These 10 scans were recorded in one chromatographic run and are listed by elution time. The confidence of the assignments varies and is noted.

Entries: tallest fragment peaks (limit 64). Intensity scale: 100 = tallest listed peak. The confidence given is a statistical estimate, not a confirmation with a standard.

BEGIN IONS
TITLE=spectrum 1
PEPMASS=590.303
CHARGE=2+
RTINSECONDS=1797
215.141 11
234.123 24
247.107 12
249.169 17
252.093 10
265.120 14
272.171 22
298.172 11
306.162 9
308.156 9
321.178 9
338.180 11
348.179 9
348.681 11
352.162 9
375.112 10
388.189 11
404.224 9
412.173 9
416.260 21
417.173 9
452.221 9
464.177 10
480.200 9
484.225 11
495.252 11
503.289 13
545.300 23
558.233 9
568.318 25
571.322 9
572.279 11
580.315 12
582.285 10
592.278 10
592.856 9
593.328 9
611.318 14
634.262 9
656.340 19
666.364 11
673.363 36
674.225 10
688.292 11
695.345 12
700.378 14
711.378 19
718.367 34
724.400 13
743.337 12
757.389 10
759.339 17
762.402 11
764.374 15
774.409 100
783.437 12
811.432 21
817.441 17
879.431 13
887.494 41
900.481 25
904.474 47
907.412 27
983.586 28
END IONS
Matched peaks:
  416.260 y(3)
  545.300 y(4)
  673.363 y(5)
  774.409 y(6)
  887.494 y(7)
  656.340 y(5)-NH3
  757.389 y(6)-NH3
  388.189 b(3)-H2O
  265.120 a(2)
Best match: EYITQEQLR
ID confidence: 95%
Alternative assignments: none

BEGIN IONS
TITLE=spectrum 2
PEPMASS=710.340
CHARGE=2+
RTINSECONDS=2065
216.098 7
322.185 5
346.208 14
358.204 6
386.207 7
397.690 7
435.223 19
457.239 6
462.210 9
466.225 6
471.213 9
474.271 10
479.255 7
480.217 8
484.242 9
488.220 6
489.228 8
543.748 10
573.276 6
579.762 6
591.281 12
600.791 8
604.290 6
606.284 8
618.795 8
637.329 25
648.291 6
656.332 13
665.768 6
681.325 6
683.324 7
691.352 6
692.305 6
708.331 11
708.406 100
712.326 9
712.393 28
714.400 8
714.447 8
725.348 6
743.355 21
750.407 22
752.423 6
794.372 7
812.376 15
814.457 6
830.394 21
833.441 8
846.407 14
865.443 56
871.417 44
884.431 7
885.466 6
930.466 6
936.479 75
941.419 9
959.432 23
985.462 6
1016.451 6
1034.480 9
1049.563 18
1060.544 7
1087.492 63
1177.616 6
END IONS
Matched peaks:
  871.417 y(8)
  1034.480 y(9)
  216.098 b(2)
  386.207 b(4)
Best match: NTGIYPGGWQGNR
ID confidence: 50%
Alternative assignments: none

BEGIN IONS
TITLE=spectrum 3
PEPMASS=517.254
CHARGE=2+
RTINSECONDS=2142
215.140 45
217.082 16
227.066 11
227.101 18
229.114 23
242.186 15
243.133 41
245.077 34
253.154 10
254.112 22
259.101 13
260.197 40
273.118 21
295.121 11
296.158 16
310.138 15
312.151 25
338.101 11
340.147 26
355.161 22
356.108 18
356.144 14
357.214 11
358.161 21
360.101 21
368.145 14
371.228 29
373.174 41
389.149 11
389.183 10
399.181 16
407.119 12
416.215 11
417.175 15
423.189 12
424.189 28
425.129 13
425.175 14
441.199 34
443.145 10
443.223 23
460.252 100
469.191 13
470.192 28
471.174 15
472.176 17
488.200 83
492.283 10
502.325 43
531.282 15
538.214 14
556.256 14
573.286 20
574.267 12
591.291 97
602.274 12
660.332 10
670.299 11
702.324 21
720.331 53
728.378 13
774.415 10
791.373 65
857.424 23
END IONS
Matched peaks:
  460.252 y(4)
  591.291 y(5)
  720.331 y(6)
  791.373 y(7)
  243.133 b(2)
  273.118 y(2)-NH3
  443.223 y(4)-NH3
  573.286 y(5)-H2O
  574.267 y(5)-NH3
  702.324 y(6)-H2O
  296.158 b(3)-H2O
  215.140 a(2)
  389.149 int(AEMG)
Best match: ELAEMGLDR
ID confidence: 85%
Alternative assignments: none

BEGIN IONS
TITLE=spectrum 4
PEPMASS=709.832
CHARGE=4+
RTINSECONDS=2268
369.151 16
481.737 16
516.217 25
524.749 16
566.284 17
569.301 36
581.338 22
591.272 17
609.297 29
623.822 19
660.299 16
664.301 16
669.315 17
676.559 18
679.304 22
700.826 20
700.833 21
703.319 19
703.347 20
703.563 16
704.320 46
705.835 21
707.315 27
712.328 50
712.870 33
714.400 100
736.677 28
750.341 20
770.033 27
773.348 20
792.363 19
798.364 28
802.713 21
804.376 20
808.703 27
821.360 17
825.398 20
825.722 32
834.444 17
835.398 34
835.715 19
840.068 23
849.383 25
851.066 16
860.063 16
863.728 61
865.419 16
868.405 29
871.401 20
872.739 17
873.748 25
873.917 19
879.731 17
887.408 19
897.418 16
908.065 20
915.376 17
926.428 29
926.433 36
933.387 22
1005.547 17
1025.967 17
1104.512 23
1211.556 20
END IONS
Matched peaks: none
Best match: unassigned

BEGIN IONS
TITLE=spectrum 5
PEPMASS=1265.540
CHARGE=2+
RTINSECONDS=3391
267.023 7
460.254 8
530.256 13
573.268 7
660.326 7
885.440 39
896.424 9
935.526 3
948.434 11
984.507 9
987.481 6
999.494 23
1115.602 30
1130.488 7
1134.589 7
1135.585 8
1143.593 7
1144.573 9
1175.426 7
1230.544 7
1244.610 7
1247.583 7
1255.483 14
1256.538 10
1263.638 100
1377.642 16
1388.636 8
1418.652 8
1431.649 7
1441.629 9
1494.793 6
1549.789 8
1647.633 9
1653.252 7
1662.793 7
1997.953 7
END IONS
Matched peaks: none
Best match: unknown

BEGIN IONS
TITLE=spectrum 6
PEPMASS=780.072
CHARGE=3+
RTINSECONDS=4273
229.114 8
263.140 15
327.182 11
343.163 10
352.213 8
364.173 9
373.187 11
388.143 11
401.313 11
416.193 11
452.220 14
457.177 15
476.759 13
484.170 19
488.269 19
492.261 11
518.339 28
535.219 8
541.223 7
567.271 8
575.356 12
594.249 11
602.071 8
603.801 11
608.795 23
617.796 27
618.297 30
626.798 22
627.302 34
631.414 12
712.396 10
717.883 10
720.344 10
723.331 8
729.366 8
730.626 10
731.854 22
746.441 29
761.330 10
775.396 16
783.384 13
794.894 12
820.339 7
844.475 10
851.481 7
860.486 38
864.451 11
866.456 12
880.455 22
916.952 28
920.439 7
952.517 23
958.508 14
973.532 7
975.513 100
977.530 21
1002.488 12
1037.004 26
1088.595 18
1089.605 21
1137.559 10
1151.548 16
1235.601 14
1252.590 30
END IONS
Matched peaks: none
Best match: none found

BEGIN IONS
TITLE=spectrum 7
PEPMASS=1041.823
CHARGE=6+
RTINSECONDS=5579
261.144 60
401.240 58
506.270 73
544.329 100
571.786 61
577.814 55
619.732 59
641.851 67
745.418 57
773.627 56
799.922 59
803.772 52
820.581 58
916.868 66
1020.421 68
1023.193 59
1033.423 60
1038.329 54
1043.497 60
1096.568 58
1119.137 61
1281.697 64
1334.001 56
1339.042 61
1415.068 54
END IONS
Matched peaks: none
Best match: unassigned

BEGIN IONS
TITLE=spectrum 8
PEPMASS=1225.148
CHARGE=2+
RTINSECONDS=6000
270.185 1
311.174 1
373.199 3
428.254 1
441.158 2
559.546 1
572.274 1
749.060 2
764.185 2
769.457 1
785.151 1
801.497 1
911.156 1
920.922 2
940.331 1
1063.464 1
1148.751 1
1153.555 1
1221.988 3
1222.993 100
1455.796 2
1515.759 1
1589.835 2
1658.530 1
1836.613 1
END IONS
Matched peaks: none
Best match: no reliable match

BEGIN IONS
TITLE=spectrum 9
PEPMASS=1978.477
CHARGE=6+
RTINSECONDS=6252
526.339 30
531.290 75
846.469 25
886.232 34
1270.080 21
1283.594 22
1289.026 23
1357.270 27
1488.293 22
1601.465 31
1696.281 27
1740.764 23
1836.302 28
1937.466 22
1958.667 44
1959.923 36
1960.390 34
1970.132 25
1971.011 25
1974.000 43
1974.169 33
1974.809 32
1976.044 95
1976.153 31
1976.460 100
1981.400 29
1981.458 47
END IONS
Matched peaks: none
Best match: not identified

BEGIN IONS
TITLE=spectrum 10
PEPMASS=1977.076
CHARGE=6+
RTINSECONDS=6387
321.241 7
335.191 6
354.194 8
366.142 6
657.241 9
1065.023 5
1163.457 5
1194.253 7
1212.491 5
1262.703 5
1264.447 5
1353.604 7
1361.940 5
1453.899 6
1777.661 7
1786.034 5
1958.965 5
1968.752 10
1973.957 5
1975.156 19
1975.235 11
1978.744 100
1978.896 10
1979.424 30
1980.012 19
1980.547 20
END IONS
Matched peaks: none
Best match: no confident match

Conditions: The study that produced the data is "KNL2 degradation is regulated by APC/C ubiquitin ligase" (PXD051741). Derived from Arabidopsis thaliana. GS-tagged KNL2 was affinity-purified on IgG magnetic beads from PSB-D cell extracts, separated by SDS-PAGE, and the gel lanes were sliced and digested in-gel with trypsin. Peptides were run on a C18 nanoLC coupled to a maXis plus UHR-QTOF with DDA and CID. Conditions of this sample: extract: IgG bead affinity purification, in-gel tryptic digest. Digestion enzyme: trypsin. Data were collected on maXis.